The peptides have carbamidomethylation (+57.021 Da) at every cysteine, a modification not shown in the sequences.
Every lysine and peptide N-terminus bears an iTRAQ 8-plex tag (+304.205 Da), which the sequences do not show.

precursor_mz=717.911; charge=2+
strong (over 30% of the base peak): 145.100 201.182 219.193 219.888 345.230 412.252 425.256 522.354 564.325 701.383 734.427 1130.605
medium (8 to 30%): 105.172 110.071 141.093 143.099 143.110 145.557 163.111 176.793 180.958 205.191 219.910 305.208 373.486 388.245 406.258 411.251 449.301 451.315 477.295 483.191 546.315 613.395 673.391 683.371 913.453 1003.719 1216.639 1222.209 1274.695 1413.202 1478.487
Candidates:
- TASHPDAK: very high
Mods: only the fixed ones; Elemental formula: C48[13C]14H103N17[15N]2O19; Explained intensity: 37%; Bonds covered: 6 of 7; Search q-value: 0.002; Protein match: EF-hand domain-containing protein (C7M84_017785, A0A423SJ38); Protein positions: 87-94; Measured neutral mass: 1433.807 Da; Residues whose order the peaks leave open: P5-D6
Assignments: y1 451.315; y2 522.354; y4 734.427; b1 406.258; b2 477.295; b3 564.325; b4 701.383; b6 913.453; b3-H2O 546.315; b4-H2O 683.371; a2 449.301; a4 673.391; immonium H 110.071; whole tag 305.208

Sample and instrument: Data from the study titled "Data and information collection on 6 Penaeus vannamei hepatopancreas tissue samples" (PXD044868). The sample material stems from Penaeus vannamei. Sample conditions: material: hepatopancreas; treatment: white spot syndrome virus infection; time: 12 h post infection. Cleaved with trypsin. The instrument was Q Exactive HF.